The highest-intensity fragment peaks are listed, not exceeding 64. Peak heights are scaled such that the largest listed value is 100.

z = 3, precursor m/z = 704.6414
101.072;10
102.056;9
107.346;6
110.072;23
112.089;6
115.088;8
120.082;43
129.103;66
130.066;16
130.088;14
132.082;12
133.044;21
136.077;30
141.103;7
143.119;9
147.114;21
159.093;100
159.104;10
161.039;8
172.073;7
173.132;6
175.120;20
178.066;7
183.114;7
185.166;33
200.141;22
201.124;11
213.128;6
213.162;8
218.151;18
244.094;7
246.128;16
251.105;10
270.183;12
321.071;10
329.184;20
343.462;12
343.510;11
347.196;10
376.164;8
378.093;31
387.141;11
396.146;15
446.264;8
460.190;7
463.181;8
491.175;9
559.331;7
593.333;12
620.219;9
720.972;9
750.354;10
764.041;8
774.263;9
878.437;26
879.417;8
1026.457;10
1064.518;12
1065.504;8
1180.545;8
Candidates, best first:
* C(+57.02)C(+57.02)GLENGAADWGNNFVEAK, 99%
Modifications: carbamidomethylation on C1 and carbamidomethylation on C2
Molecular formula: C88H130N26O31S2
Mass error: +8.8 ppm
Bond coverage: 11 of 18
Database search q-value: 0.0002
From protein: Tetraspanin-8 (Tspan8, Q8R3G9)
Residues: 151-169
Protein's organism: Mus musculus
Neutral mass: 2110.902 Da
Peak identities:
102.056: immonium E
120.082: immonium F
129.103: y(1)-H2O
130.088: y(1)-NH3
133.044: a(1)
147.114: y(1)
159.093: immonium W
172.073: internal NG
200.141: y(2)-H2O
201.124: y(2)-NH3
218.151: y(2)
244.094: internal EN
321.071: b(2)
329.184: y(3)-H2O
347.196: y(3)
376.164: internal NNF
378.093: b(3)
446.264: y(4)
460.190: internal C(+57.02)GLE
463.181: a(4)
491.175: b(4)
593.333: y(5)
620.219: b(5)
774.263: b(7)-NH3
878.437: y(8)
1064.518: y(9)

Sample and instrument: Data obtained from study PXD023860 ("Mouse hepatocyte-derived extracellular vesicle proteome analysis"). Sample from Mus musculus. Sample conditions: strain: AML12; material: extracellular vesicles from hepatocyte conditioned medium; genotype: wild type; medium: serum-free medium; time: 48 h conditioning; extract: ultracentrifugation EV pellet. Proteins were subjected to digestion with trypsin. Spectra from Q Exactive.